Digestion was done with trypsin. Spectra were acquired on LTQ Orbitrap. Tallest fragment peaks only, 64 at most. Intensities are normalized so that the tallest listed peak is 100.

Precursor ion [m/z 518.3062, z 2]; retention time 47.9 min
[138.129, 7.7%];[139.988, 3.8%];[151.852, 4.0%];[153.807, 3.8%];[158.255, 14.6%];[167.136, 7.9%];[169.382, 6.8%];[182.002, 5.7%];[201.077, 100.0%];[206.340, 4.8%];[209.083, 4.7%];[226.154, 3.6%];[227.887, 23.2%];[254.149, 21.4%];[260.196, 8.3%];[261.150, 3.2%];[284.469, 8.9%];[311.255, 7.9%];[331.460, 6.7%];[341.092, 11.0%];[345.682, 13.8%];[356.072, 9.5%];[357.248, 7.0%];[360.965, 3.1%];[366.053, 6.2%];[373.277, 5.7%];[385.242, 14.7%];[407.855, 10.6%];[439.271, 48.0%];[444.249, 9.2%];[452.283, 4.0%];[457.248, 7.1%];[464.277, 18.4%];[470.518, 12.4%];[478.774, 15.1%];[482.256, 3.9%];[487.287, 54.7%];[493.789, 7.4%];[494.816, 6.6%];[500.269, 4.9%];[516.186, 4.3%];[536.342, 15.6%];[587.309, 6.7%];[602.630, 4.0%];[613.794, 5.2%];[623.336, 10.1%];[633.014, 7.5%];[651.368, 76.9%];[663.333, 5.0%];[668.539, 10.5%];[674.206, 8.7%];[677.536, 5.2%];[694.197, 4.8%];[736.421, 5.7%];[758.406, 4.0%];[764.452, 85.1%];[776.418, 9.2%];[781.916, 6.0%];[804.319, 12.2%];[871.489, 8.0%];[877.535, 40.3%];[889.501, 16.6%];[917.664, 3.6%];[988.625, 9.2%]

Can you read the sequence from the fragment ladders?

The precursor appears at m/z 518.3062 with charge 2+; its neutral mass is 1034.598 Da.

y series, read from the C-terminus, beginning at water plus a proton (19.018):
y2 260.196: +241.178 = perhaps K + L/I (order unknown)
y3 373.277: +113.081 = L/I
y4 536.342: +163.065 = Y
y5 651.368: +115.026 = D
y6 764.452: +113.084 = L/I
y7 877.535: +113.083 = L/I
From the final y ion to the whole peptide (MH+): 158.07 = perhaps A + S, or G + T (order unknown)

Series: b; read from: N-terminus; start: a proton (1.007):
b 385.242: +384.235 = an unresolved gap
b 500.269: +115.027 = D
b 663.333: +163.064 = Y
b 776.418: +113.085 = L/I
b 889.501: +113.083 = L/I
Final b -> MH+ less water: 128.09 = K

Reading, N- to C-terminus: (158.07 Da)LLDYLLK (unresolved stretches are given as masses). Read L as L or I.

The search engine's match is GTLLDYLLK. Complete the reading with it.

- GT: calculated 158.069, observed 158.07
Calculated mass 1034.601 Da; observed 1034.598 Da.

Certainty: confident, 99%
Peak assignments:
  764.452 y6
  651.368 y5
  439.271 y7 2+
  877.535 y7
  254.149 b3-H2O
  889.501 b8
  536.342 y4
  385.242 b4
  776.418 b7
  260.196 y2
  871.489 b8-H2O
  357.248 a4
  373.277 y3
  663.333 b6
  500.269 b5
  758.406 b7-H2O
  482.256 b5-H2O